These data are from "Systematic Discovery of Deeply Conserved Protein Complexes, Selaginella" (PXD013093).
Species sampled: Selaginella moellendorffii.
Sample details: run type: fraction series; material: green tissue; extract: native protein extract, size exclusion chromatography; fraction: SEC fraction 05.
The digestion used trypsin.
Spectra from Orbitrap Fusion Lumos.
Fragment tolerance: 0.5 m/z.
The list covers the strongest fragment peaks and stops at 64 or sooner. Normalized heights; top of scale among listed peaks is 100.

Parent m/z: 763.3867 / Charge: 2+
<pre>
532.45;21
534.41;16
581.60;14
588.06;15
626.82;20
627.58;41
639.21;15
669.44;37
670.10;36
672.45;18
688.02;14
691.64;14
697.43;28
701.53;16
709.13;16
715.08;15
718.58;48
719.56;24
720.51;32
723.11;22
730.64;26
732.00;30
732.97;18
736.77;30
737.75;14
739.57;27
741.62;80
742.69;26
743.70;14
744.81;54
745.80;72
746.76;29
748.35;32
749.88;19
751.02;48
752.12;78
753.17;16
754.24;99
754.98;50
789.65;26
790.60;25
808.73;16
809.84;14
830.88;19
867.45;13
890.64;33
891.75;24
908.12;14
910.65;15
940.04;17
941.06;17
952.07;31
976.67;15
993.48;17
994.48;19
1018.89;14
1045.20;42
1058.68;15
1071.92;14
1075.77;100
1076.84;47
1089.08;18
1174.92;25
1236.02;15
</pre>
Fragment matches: y5 at 532.45; y11++ at 588.06; y12++ at 669.44; y6-NH3 at 701.53; y6 at 718.58; precursor-H2O++ at 754.24; y7 at 789.65; b8 at 808.73; y8 at 890.64; y8 M+1 at 891.75; b9-H2O at 976.67; b9 at 994.48; y9 at 1018.89; y10-NH3 at 1058.68; y10 at 1075.77; y10 M+1 at 1076.84; y11 at 1174.92
Matches: {"TSYVGQTAWIQSGK": 0.99}
Modified residues: none
Mass error: +1.0 ppm
Share of listed intensity explained: 31%
Backbone bonds with an ion: 8 of 13
Measured neutral mass: 1524.759 Da